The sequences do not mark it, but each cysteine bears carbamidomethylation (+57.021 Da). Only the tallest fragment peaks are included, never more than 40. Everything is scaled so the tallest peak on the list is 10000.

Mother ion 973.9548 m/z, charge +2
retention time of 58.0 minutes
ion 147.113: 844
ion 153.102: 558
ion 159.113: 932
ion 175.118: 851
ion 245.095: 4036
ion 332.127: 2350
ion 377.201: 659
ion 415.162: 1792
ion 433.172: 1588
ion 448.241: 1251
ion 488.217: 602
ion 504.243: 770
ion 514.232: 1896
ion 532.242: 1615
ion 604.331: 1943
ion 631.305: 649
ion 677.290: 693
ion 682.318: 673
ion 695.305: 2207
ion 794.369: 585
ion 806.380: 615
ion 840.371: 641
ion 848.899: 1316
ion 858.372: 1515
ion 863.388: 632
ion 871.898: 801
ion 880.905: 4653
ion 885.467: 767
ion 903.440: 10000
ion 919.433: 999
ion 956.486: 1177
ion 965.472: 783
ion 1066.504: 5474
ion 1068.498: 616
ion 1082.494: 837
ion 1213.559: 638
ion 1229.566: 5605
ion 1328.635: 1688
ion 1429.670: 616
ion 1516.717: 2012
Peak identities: no ion series assigned
ID: no reliable match

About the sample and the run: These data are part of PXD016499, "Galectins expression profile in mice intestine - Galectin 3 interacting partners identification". Sample: Mus musculus. Sample conditions: strain: C57BL/6; material: jejunum enterocytes. Digestion of the proteins employed trypsin. Fragmentation was carried out by HCD.